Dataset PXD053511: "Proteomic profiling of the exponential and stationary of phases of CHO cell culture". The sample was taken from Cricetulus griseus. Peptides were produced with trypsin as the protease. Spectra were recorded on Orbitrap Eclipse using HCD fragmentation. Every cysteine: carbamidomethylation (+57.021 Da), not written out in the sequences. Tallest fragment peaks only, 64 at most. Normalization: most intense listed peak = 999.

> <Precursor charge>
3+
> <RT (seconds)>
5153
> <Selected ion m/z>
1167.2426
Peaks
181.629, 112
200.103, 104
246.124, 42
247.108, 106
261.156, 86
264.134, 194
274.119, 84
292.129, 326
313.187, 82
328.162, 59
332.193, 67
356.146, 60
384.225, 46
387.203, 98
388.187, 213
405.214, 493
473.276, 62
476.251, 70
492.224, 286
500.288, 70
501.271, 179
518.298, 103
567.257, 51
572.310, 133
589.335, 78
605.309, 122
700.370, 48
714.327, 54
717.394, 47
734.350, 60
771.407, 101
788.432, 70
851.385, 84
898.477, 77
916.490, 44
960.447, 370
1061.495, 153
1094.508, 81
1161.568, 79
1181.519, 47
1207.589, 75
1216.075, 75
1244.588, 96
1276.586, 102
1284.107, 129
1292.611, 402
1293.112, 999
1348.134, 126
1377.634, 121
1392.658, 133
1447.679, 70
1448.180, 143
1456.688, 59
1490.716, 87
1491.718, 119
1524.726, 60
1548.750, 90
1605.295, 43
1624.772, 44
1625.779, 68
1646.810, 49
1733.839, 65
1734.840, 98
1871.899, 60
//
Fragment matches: y2 = 261.156 | y3 = 332.193 | y4 = 492.224 | y5 = 605.309 | y6 = 734.350 | y8 = 960.447 | y9 = 1061.495 | y11 = 1276.586 | y12 = 1377.634 | y13 = 1490.716 | y15 = 1646.810 | y16 = 1733.839 | y23^2 = 1292.611 | y27^2 = 1491.718 | b2 = 292.129 | b3 = 405.214 | b4 = 518.298 | b5 = 589.335 | b6 = 717.394 | b7 = 788.432 | b8 = 916.490 | y23-NH3^2 = 1284.107 | y24-NH3^2 = 1348.134 | y26-NH3^2 = 1447.679 | b2-H2O = 274.119 | b3-H2O = 387.203 | b3-NH3 = 388.187 | b4-H2O = 500.288 | b4-NH3 = 501.271 | b5-NH3 = 572.310 | b6-NH3 = 700.370 | b7-NH3 = 771.407 | b8-H2O = 898.477 | a2 = 264.134 | prec-NH3^3 = 1161.568 | internal-AQ = 200.103 | internal-LAQ = 313.187 | internal-QAQ = 328.162 | internal-PEE = 356.146 | internal-LAQA = 384.225 | internal-PGPWE = 567.257 | internal-PGPWEF = 714.327 | y23^2+i = 1293.112 | y26-NH3^2+i = 1448.180 | y16+i = 1734.840
Possible peptides: {"QYLLAQAQPGPWEFHSGVLTSQTPEEICANK": "very high"}
Molecular formula: C156H235N41O49S
Share of listed intensity explained: 82%
Cleavages seen: 19 of 30
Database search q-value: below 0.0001
Precursor neutral mass: 3498.706 Da